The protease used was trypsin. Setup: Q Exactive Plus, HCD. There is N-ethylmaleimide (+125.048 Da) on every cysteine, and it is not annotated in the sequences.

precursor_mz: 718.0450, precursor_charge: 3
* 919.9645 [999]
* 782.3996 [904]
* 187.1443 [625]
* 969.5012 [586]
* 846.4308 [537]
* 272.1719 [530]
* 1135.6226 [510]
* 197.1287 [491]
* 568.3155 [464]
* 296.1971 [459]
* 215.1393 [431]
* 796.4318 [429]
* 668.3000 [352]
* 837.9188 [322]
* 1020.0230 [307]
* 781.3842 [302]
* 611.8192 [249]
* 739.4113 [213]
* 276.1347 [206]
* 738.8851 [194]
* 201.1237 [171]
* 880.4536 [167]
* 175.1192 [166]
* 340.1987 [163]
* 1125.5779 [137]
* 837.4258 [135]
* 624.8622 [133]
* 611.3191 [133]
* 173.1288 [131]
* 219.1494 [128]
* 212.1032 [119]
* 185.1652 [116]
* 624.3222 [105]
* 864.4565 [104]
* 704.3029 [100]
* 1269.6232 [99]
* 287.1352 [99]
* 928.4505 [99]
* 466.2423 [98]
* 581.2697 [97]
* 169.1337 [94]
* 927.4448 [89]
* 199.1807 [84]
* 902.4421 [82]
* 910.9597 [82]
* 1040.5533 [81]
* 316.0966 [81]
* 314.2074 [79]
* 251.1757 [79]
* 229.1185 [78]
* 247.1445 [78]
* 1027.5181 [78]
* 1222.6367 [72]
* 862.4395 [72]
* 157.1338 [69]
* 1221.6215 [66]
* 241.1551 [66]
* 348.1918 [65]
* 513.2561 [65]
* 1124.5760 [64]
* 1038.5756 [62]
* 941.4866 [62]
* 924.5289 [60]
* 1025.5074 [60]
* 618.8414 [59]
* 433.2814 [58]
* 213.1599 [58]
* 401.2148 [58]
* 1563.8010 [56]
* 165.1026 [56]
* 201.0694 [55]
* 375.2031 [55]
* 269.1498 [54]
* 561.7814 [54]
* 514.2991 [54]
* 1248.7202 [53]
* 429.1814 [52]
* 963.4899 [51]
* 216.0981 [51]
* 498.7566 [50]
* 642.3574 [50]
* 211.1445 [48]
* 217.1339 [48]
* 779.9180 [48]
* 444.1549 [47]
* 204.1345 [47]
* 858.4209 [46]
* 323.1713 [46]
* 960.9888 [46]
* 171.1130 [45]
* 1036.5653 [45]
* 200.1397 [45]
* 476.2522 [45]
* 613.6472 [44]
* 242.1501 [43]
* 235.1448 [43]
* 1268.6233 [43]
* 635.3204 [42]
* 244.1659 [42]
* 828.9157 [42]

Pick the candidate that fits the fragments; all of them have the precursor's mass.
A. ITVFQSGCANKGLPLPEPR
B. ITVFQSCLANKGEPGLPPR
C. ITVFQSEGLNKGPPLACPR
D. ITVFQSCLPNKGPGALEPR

Result: D, ITVFQSCLPNKGPGALEPR.

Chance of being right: 0.99
Identified fragments: 175.1192 [y1]; 272.1719 [y2]; 401.2148 [y3]; 514.2991 [y4]; 642.3574 [y6]; 739.4113 [y7]; 796.4318 [y8]; 924.5289 [y9]; 1038.5756 [y10]; 1135.6226 [y11]; 568.3155 [y11^2+]; 624.8622 [y12^2+]; 738.8851 [y13^2+]; 1563.8010 [y14]; 782.3996 [y14^2+]; 846.4308 [y15^2+]; 919.9645 [y16^2+]; 613.6472 [y16^3+]; 969.5012 [y17^2+]; 1020.0230 [y18^2+]; 215.1393 [b2]; 314.2074 [b3]; 837.4258 [y15-H2O^2+]; 837.9188 [y15-NH3^2+]; 910.9597 [y16-H2O^2+]; 960.9888 [y17-NH3^2+]; 197.1287 [b2-H2O]; 296.1971 [b3-H2O]; 187.1443 [a2]; 173.1288 [int(TV-CO)]; 201.1237 [int(TV)]; 211.1445 [int(LP)]; 212.1032 [int(PN)]; 216.0981 [int(QS)]; 219.1494 [int(VF-CO)]; 242.1501 [int(GAL)]; 247.1445 [int(VF)]; 276.1347 [int(FQ)]; 316.0966 [int(SC)]; 340.1987 [int(PNK)]; 348.1918 [int(TVF)]; 375.2031 [int(VFQ)]; 429.1814 [int(SCL)]; 444.1549 [int(QSC)]; 476.2522 [int(TVFQ)]